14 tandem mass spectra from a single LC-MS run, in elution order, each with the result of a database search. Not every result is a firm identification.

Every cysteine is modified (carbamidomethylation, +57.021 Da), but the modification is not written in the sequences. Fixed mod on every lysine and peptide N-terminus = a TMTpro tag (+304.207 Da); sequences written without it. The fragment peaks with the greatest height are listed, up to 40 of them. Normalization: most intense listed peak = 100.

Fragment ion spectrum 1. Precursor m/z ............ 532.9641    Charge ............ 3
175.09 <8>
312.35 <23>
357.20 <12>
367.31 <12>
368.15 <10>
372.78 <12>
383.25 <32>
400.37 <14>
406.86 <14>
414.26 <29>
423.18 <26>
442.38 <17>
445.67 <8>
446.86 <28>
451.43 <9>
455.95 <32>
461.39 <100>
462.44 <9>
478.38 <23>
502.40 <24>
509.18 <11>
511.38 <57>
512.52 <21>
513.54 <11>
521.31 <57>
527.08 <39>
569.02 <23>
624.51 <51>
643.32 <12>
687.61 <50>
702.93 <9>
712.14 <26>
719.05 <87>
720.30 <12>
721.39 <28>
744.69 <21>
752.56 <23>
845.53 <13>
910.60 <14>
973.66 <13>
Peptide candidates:
- GVPEGTQLQAHR | near certain
Labelled peaks: 312.35 [y2], 383.25 [y3], 511.38 [y4], 624.51 [y5], 752.56 [y6], 910.60 [y8], 455.95 [y8^2], 569.02 [y10^2], 461.39 [b2], 687.61 [b4], 744.69 [b5], 845.53 [b6], 973.66 [b7], 712.14 [b11^2], 446.86 [y8-18^2], 478.38 [b7-18^2], 527.08 [p-18^3], 462.44 [b2 isotope], 512.52 [y4 isotope]

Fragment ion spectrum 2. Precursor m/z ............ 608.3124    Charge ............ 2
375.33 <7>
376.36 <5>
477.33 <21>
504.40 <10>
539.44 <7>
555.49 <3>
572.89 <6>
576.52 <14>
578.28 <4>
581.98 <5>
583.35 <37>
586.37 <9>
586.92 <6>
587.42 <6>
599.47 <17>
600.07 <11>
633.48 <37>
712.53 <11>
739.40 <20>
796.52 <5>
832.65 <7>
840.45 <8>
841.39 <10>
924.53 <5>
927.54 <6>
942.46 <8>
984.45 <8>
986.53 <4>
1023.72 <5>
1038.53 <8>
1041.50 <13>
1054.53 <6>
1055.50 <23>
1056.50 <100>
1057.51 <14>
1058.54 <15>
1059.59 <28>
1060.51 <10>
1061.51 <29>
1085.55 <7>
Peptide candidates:
- YDEETVR | very likely
Labelled peaks: 375.33 [y3], 504.40 [y4], 633.48 [y5], 583.35 [b2], 712.53 [b3], 841.39 [b4], 942.46 [b5], 1041.50 [b6], 924.53 [b5-18], 1023.72 [b6-18], 555.49 [a2], 599.47 [p-18^2]

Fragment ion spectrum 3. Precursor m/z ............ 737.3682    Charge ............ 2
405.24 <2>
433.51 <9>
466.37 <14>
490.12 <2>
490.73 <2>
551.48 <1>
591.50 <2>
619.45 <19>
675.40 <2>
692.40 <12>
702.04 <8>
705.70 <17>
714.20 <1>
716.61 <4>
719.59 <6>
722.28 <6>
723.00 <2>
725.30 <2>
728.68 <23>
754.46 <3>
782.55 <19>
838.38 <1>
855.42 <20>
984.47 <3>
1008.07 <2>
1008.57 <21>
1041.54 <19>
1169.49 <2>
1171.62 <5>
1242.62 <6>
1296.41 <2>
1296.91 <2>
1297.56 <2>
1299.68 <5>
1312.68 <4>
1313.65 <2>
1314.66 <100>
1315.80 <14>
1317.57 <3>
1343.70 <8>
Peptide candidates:
- QGEYPEYQR | near certain
Labelled peaks: 466.37 [y3], 692.40 [y5], 855.42 [y6], 984.47 [y7], 1041.54 [y8], 433.51 [b1], 619.45 [b3], 782.55 [b4], 1008.57 [b6], 1171.62 [b7], 1299.68 [b8], 675.40 [y5-17], 405.24 [a1], 591.50 [a3], 754.46 [a4], 728.68 [p-18^2]

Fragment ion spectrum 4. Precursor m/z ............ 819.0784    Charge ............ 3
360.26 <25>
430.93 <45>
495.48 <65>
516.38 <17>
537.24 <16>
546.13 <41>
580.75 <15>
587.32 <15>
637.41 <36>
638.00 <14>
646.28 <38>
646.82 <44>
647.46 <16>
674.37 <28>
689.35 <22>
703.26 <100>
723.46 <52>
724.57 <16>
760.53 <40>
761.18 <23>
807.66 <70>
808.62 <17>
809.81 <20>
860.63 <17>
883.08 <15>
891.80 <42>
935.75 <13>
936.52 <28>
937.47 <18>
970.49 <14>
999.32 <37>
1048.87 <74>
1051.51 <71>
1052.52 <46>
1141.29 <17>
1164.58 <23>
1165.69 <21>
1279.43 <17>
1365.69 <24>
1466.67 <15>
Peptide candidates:
- LTGFHETSNIN[Deamidated]DFSAGVANR | very likely
Labelled peaks: 360.26 [y3], 516.38 [y5], 587.32 [y6], 674.37 [y7], 936.52 [y9], 1051.51 [y10], 1164.58 [y11], 1365.69 [y13], 1466.67 [y14], 723.46 [b4], 860.63 [b5], 430.93 [b5^2], 495.48 [b6^2], 546.13 [b7^2], 703.26 [b10^2], 760.53 [b11^2], 891.80 [b13^2], 970.49 [b15^2], 999.32 [b16^2], 1048.87 [b17^2], 1141.29 [b19^2], 646.28 [b9^2 or y18^3], 724.57 [b4 isotope], 937.47 [y9 isotope], 1052.52 [y10 isotope], 1165.69 [y11 isotope]

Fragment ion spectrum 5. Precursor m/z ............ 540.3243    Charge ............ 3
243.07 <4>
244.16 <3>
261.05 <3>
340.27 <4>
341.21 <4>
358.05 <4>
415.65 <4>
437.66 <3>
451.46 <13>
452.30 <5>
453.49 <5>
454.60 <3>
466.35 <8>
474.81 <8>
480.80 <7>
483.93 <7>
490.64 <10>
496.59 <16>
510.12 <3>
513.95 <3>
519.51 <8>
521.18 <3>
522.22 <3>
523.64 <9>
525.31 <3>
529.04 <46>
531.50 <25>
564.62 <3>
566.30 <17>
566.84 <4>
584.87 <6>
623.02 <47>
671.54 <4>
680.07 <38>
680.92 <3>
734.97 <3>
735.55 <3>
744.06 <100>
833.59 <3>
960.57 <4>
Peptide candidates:
- LRPLFSLLNQN | near certain
Labelled peaks: 261.05 [y2], 671.54 [b3], 510.12 [b6^2], 566.30 [b7^2], 623.02 [b8^2], 680.07 [b9^2], 744.06 [b10^2], 243.07 [y2-18]

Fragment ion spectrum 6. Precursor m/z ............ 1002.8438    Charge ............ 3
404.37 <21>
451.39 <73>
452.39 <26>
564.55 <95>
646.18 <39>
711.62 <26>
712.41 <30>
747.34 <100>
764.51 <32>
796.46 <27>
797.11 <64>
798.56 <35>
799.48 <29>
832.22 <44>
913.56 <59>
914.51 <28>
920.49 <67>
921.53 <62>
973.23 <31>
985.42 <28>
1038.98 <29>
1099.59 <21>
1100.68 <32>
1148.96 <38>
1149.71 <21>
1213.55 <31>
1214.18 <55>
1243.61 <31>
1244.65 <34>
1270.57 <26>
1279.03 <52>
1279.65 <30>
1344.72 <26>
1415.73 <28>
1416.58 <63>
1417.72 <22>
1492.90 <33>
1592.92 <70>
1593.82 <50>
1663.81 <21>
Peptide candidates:
- VSCLGVT[Dehydrated]DDGMAVATGSWDSFLK | toss-up
- VSCLGVTD[Dehydrated]DGMAVATGSWDSFLK | long shot
- VSCLGVTDD[Dehydrated]GMAVATGSWDSFLK | long shot
Labelled peaks for the first candidate: 451.39 [y1], 564.55 [y2], 798.56 [y4], 913.56 [y5], 1099.59 [y6], 1243.61 [y8], 1344.72 [y9], 1415.73 [y10], 404.37 [b1], 764.51 [b4], 920.49 [b6], 1492.90 [b12], 747.34 [b12^2], 796.46 [b13^2], 832.22 [b14^2], 1148.96 [b20^2], 1279.03 [b22^2], 985.42 [b7-18], 1100.68 [b8-18], 711.62 [y3 or b11^2], 1038.98 [b18-18^2 or b18-17^2], 452.39 [y1 isotope], 914.51 [y5 isotope]

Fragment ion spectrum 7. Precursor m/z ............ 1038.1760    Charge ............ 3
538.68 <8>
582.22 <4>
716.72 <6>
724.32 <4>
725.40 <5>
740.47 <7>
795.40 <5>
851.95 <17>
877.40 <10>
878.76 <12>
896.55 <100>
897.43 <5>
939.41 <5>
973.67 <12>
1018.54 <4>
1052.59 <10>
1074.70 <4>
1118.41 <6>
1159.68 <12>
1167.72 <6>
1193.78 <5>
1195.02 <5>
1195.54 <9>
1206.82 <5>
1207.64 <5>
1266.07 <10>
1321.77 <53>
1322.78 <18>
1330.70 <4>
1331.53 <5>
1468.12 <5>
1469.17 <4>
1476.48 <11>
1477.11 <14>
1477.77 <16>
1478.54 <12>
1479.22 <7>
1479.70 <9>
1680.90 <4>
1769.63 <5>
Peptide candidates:
- NYPVVSIEDPFDQDDWAAWSK + a sodium ion in place of a proton (+21.982 Da) (site open) | very likely
Labelled peaks: 724.32 [y3], 795.40 [y4], 1052.59 [y6], 1167.72 [y7], 896.55 [y12^2], 1018.54 [y14^2], 1118.41 [y16^2], 1266.07 [y19^2], 582.22 [b2], 877.40 [b5], 1206.82 [b8], 1321.77 [b9], 1680.90 [b12], 973.67 [b14^2], 1159.68 [b17^2], 1195.54 [b18^2], 1331.53 [b20^2], 1207.64 [b8 isotope], 1322.78 [b9 isotope]

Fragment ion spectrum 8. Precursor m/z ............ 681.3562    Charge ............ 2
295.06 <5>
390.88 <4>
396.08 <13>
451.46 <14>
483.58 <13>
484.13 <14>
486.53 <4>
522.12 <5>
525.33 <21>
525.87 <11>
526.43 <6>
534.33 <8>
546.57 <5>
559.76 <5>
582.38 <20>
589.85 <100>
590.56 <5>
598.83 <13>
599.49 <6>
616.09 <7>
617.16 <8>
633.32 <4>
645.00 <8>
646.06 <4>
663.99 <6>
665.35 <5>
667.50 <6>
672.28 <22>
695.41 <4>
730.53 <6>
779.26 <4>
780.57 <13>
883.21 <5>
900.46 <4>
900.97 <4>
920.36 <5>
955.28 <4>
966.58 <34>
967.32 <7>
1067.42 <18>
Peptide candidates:
- NTFLWTEF | near certain
Labelled peaks: 295.06 [y2], 396.08 [y3], 582.38 [y4], 695.41 [y5], 667.50 [b3], 780.57 [b4], 966.58 [b5], 1067.42 [b6], 672.28 [p-18^2]

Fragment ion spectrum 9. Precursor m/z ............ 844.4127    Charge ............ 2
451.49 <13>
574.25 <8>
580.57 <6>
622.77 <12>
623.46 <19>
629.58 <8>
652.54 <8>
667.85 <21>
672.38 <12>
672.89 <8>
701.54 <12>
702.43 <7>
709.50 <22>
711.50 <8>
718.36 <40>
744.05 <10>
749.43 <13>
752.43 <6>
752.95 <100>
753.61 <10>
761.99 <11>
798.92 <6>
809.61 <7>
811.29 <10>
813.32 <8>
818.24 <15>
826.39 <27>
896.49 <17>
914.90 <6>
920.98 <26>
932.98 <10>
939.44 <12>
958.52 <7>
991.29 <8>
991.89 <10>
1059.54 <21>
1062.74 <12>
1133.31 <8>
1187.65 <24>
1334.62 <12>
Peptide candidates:
- DSEIFYQFTSF | near certain
Labelled peaks: 939.44 [y7], 749.43 [b4], 896.49 [b5], 1059.54 [b6], 1187.65 [b7], 1334.62 [b8]

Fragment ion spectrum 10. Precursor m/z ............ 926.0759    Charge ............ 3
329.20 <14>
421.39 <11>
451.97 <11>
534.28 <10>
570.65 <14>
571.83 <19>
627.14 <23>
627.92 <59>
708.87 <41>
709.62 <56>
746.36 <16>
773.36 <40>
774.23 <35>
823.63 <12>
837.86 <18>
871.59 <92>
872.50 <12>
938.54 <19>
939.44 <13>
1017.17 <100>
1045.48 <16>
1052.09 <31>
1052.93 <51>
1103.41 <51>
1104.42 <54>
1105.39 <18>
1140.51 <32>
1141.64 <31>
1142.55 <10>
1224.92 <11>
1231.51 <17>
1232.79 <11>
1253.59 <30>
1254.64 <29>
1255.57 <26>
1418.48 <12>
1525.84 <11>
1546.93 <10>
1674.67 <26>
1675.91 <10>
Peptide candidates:
- VDSGCWMLYEQPNFAGCQYF | very likely
Labelled peaks: 329.20 [y2], 1103.41 [y9], 1231.51 [y10], 823.63 [b5], 1140.51 [b7], 1253.59 [b8], 708.87 [b9^2], 773.36 [b10^2], 837.86 [b11^2], 1052.09 [b15^2], 1224.92 [b18^2], 1254.64 [b8 isotope]

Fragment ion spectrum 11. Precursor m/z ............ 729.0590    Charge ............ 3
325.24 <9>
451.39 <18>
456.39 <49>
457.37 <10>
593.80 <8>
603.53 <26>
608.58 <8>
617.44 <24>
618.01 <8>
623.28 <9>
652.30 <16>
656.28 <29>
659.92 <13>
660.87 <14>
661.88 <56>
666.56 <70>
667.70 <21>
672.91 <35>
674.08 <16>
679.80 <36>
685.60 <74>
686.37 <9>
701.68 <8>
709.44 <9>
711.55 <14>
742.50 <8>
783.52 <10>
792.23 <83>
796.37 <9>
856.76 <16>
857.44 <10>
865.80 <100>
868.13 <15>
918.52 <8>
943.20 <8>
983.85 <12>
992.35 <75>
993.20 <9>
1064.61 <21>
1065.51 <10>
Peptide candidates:
- TLFPGQGNNSYVFPGVAL | toss-up
Labelled peaks: 456.39 [y5], 603.53 [y6], 666.56 [b3], 617.44 [b9^2], 660.87 [b10^2], 742.50 [b11^2], 792.23 [b12^2], 992.35 [b16^2], 608.58 [b9-18^2], 856.76 [b13-18^2], 865.80 [b13^2 or y8], 457.37 [y5 isotope], 667.70 [b3 isotope]

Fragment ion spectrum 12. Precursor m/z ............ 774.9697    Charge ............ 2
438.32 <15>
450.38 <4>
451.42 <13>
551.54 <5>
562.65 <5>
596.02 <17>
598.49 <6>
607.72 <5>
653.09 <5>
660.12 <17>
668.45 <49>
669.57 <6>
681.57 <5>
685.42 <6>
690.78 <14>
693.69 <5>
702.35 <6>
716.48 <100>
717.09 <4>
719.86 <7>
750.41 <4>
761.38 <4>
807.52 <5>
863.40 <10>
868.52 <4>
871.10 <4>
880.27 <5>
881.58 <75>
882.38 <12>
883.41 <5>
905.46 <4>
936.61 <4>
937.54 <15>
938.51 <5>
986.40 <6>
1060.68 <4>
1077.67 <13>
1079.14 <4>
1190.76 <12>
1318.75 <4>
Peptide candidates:
- TGAFSIPVIQIV | very likely
Labelled peaks: 668.45 [y6], 868.52 [y8], 681.57 [b4], 881.58 [b6], 1077.67 [b8], 1190.76 [b9], 1318.75 [b10], 750.41 [b5-18], 863.40 [b6-18], 1060.68 [b8-17], 669.57 [y6 isotope]

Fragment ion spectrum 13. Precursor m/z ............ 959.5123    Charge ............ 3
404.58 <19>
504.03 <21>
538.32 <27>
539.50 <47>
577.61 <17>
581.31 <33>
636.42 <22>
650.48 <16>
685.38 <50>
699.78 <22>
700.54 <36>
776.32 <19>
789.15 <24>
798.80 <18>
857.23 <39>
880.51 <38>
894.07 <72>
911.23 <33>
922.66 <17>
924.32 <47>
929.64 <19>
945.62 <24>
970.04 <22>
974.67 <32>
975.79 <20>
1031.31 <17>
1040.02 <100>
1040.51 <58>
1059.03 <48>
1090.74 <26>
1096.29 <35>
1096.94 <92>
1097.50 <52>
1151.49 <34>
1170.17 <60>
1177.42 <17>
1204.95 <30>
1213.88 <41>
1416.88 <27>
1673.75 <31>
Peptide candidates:
- VGNLSFYTTEEQIYELFSK | very likely
Labelled peaks: 538.32 [y2], 685.38 [y3], 1090.74 [y6], 1151.49 [y16^2], 922.66 [b6], 1416.88 [b10], 1673.75 [b12], 894.07 [b13^2], 1040.02 [b15^2], 1096.94 [b16^2], 1170.17 [b17^2], 1213.88 [b18^2], 699.78 [b10-18^2], 1031.31 [b15-18^2]

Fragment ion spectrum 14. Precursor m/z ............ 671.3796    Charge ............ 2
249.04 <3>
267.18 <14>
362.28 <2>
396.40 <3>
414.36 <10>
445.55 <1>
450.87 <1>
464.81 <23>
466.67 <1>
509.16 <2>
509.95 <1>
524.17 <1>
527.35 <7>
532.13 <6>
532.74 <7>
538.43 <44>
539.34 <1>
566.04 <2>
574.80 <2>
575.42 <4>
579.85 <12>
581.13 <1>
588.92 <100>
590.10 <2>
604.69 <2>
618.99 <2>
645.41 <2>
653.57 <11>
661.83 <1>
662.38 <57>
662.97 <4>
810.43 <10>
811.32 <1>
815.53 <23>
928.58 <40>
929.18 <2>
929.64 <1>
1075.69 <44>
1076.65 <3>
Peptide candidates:
- NLPWLFTF | near certain
Labelled peaks: 267.18 [y2], 414.36 [y3], 527.35 [y4], 810.43 [y6], 815.53 [b4], 928.58 [b5], 1075.69 [b6], 249.04 [y2-18], 662.38 [p-18^2], 811.32 [y6 isotope], 1076.65 [b6 isotope]

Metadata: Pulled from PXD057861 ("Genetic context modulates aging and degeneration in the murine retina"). Sample origin: Mus musculus. Sample conditions: material: retina; mixed conditions: nine mouse strains at 4, 12 and 18 months, both sexes, plus pooled carrier channel. Peptides were produced with trypsin as the protease. Acquisition: CID on Orbitrap Eclipse. Low-resolution MS/MS; allow 0.5 m/z on fragment masses.